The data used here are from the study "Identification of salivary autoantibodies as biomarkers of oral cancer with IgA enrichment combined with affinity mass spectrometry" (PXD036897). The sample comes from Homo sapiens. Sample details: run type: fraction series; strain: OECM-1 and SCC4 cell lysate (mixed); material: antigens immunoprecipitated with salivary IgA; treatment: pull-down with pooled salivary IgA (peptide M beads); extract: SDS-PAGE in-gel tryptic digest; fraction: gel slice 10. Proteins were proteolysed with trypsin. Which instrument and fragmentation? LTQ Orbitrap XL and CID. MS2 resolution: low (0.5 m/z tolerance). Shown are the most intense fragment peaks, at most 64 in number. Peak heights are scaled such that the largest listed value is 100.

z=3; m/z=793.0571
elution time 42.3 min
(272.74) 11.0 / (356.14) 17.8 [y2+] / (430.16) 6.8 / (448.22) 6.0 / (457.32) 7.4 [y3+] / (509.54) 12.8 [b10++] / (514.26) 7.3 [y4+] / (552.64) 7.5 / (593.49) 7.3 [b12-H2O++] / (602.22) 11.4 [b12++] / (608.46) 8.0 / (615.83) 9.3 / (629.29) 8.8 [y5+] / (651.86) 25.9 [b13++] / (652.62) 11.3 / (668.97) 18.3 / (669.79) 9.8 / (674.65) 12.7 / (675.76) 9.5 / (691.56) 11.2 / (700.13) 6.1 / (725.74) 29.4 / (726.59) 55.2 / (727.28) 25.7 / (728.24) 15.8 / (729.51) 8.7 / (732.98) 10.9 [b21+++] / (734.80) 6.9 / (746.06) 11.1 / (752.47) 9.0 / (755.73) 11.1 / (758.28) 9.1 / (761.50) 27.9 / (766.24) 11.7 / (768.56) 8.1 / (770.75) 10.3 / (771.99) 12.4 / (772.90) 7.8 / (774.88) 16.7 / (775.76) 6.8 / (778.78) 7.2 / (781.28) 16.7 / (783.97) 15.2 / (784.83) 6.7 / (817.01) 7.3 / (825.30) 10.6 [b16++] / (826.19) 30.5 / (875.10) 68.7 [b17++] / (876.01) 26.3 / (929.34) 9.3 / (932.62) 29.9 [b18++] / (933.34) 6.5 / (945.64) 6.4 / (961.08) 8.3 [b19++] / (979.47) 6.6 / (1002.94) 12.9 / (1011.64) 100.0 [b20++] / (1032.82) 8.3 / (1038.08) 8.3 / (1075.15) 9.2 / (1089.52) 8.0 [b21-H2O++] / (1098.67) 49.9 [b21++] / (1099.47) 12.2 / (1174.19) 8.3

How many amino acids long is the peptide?
A total of 22 residues.

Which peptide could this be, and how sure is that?
LAGKPTHVNVSVVM(+15.99)AEVDGTC(+71.04)Y - 90%

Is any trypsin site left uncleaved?
No, none.